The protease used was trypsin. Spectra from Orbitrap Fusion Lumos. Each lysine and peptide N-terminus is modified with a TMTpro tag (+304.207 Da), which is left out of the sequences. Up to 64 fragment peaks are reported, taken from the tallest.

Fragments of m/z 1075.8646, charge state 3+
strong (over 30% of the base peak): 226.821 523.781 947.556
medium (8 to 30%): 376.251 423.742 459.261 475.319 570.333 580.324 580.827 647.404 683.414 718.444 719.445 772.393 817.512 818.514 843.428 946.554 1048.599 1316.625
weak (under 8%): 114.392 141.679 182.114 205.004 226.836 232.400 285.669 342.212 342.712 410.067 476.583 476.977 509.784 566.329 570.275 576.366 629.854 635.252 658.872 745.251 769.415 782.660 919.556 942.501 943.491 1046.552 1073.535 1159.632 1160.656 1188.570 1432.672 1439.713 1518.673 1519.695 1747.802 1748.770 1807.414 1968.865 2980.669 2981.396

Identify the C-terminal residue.
R = arginine.

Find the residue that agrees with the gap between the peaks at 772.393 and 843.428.
Subtraction gives 71.035, which matches the residue mass of alanine (A) (71.037).

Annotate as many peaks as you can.
y8 (772.393); y9 (843.428); y10 (942.501); y11 (1073.535); y12 (1188.570); y14 (1316.625); y16 (1518.673); y19 (1747.802); y29 2+ (1432.672); b3 (570.333); b3 2+ (285.669); b4 (683.414); b4 2+ (342.212); b5 2+ (423.742); b6 2+ (459.261); b7 (1046.552); b7 2+ (523.781); b8 (1159.632); b8 2+ (580.324); b9 2+ (629.854); b8 2+ iso1 (580.827)

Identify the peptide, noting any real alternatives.
GAHIYAEIVGYGATSDGADMVAPSGEGAVR (prob. 99%)

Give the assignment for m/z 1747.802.
m/z 1747.802 represents y19, namely the last 19 residues (GATSDGADMVAPSGEGAVR), charge 1+.

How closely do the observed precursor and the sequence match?
The calculated m/z is 1075.8650, so the error is -0.4 ppm.